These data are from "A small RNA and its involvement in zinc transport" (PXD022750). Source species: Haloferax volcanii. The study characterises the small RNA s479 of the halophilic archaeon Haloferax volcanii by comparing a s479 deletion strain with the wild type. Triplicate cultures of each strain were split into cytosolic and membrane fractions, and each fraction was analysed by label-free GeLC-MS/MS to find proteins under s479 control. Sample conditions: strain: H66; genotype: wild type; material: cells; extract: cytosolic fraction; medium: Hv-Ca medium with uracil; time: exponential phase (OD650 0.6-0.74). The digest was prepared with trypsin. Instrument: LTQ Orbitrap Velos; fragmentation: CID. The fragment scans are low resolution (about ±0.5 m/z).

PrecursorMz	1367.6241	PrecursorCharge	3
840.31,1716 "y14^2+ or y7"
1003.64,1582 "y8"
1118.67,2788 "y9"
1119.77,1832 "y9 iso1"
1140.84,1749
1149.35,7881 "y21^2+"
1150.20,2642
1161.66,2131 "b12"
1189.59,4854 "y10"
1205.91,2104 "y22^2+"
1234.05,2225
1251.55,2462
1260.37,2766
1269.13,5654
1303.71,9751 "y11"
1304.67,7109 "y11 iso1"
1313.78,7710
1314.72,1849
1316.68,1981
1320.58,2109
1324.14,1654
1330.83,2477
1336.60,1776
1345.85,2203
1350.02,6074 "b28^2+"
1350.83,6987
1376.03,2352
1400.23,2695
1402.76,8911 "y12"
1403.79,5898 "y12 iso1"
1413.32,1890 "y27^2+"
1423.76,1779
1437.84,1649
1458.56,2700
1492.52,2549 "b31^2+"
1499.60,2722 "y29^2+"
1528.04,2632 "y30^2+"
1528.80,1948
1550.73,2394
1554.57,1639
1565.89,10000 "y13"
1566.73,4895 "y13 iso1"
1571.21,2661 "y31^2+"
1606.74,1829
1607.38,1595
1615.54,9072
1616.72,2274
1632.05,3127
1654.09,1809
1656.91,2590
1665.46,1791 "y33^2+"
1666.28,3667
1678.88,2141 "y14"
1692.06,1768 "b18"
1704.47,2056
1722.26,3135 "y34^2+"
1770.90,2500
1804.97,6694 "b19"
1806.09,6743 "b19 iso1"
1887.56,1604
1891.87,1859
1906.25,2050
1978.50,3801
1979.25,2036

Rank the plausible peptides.
ITDSEILTSSGGDVTGSAISSSDAGNLYVNADYNYESAEK
Assignment confidence: 0.99